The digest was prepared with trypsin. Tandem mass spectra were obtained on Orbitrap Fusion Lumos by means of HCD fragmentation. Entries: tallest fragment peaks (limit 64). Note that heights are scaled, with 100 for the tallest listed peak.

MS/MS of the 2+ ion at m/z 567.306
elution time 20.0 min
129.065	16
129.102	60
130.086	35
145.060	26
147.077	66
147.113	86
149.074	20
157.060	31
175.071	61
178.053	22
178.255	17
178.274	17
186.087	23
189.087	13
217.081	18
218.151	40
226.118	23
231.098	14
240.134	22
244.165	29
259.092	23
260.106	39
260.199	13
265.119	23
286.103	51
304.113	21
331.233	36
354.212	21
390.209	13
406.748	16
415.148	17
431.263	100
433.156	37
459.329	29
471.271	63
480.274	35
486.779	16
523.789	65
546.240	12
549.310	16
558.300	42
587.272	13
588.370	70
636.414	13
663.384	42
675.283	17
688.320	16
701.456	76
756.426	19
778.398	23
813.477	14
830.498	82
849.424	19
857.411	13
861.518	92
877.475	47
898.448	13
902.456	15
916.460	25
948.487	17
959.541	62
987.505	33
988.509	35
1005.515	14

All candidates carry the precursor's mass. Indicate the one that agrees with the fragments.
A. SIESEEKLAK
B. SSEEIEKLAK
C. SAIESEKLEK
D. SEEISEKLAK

B fits best. Tally of matched b and y ions: 10 for A, 17 for B, 3 for C and 11 for D.

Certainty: almost certain
Explained peaks: y1-H2O (129.10), y1-NH3 (130.09), a2 (147.08), y1 (147.11), b2-H2O (157.06), b2 (175.07), internal SE-CO (189.09), internal SE (217.08), y2 (218.15), internal EE-CO (231.10), internal EE (259.09), b3-H2O (286.10), b3 (304.11), y3 (331.23), y7-H2O++ (406.75), b4-H2O (415.15), b4 (433.16), y4 (459.33), y8-H2O++ (471.27), y8++ (480.27), y9++ (523.79), b5 (546.24), precursor-H2O++ (558.30), y5 (588.37), b6 (675.28), y6 (701.46), y7-NH3 (813.48), y7 (830.50), b8-H2O (898.45), b8 (916.46), y8 (959.54), b9 (987.51), b9 iso1 (988.51)